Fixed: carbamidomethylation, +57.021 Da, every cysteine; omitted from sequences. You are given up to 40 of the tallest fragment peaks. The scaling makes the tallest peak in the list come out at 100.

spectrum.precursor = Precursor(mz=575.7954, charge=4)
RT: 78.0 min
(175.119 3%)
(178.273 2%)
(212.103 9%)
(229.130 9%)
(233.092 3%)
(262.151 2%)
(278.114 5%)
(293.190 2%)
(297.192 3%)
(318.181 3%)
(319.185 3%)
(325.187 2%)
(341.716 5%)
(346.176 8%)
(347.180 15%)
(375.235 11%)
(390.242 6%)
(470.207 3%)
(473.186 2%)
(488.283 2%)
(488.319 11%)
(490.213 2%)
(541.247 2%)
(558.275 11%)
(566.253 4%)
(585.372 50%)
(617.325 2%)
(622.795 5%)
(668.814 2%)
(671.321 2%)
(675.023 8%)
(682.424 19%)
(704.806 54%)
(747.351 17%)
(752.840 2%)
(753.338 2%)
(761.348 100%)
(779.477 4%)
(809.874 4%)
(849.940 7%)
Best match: YNPNLPVTENIDLPPPLLSR and a calcium ion in place of two protons (+37.947 Da), position not fixed by the fragments
Chance of being right: 40%
Neutral mass: 2299.152 Da
Fragment assignments: y1 = 175.119, y2 = 262.151, b2 = 278.114, y5^2 = 293.190, internal PNL = 325.187, y6^2 = 341.716, y3 = 375.235, y7^2 = 390.242, y4 = 488.319, y5 = 585.372, y6 = 682.424, y7 = 779.477, y15^2 = 849.940

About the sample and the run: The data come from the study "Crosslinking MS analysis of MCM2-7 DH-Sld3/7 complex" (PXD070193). This sample is of Saccharomyces cerevisiae origin. BS3-crosslinked complex, glycerol gradient purified, acetone precipitated, reduced, alkylated, LysC/trypsin digested, C18 StageTip desalted, Superdex 30 SEC fractionated; nanoLC-MS/MS on Orbitrap Fusion Lumos. Cleaved with trypsin. The instrument was Orbitrap Fusion Lumos.